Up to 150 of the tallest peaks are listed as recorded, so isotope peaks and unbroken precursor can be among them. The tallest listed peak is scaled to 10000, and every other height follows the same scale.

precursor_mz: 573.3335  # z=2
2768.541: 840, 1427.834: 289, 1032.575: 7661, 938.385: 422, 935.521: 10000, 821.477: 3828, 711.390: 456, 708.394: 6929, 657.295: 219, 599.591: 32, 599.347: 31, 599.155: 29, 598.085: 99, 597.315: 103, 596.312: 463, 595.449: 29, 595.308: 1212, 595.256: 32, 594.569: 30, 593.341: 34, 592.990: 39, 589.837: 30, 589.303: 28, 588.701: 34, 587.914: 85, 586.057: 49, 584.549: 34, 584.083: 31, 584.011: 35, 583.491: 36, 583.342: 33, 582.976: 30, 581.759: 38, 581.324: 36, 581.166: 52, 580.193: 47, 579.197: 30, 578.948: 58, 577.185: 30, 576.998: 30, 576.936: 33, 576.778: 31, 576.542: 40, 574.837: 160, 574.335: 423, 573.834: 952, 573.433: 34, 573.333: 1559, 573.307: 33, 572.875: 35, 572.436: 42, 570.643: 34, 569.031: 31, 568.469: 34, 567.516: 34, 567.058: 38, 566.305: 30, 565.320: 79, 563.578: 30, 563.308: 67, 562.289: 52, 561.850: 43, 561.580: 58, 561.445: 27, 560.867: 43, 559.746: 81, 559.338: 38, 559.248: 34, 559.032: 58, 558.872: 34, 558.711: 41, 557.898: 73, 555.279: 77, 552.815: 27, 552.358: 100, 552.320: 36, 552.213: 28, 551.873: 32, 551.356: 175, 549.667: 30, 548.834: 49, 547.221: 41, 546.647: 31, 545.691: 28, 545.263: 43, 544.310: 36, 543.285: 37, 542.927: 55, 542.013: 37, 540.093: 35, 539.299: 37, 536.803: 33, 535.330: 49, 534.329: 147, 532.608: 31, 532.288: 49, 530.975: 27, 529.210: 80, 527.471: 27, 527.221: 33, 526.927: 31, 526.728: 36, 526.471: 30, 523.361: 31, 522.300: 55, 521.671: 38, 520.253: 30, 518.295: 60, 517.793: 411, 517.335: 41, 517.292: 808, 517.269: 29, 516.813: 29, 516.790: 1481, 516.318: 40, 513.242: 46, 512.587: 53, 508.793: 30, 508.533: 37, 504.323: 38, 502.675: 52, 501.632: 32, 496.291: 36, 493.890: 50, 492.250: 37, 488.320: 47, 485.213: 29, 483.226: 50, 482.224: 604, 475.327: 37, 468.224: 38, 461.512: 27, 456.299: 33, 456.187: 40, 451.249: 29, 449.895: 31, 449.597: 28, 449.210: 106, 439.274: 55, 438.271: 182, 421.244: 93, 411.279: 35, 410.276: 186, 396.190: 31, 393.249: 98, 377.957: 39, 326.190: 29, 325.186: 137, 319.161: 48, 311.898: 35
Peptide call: IPNIIIYGDK, probability 0.99
Mods: none; Elemental formula: C54H88N12O15; Theoretical neutral mass: 1144.6492 Da; Matched intensity: 84%; Cleavages seen: 7 of 9; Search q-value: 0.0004; From protein: Aminotransferase (CD630_30320, Q184M0); Taxon: Clostridioides difficile; Neutral mass: 1144.652 Da; Order not fixed by the main ion series: G8-K10
Fragment ions: 319.16 y3+ +GDK, 482.22 y4+ +Y, 595.31 y5+ +I, 708.39 y6+ +I, 821.48 y7+ +I, 935.52 y8+ +N, 1032.58 y9+ +P, 516.79 y9++, 325.19 b3+ +IPN, 438.27 b4+ +I, 551.36 b5+ +I, 421.24 b4-NH3+, 534.33 b5-NH3+, 410.28 a4+, 523.36 a5+, 573.33 prec++, 326.19 b3+ M+1, 411.28 a4+ M+1, 439.27 b4+ M+1, 483.23 y4+ M+1, 517.29 y9++ M+1, 517.79 y9++ M+2, 518.30 y9++ M+3, 535.33 b5-NH3+ M+1, 573.83 prec++ M+1, 574.34 prec++ M+2, 574.84 prec++ M+3, 596.31 y5+ M+1, 597.32 y5+ M+2

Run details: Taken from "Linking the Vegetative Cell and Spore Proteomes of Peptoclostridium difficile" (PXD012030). Sample source (organism): Clostridioides difficile 630. Bead-beating lysis, reduction/alkylation, Lys-C/trypsin digestion, C18 desalting, ZIC-HILIC fractionation into 10 fractions; nanoLC C18 (120 min gradient) on Apex Ultra 7 T FT-ICR, data-dependent MS/MS; 15N metabolic labelling of vegetative cells. Sample conditions: strain: 630; method: 15N metabolic labelling; ZIC-HILIC fractionation; nanoLC FT-ICR MS/MS. Enzyme used for proteolysis: trypsin.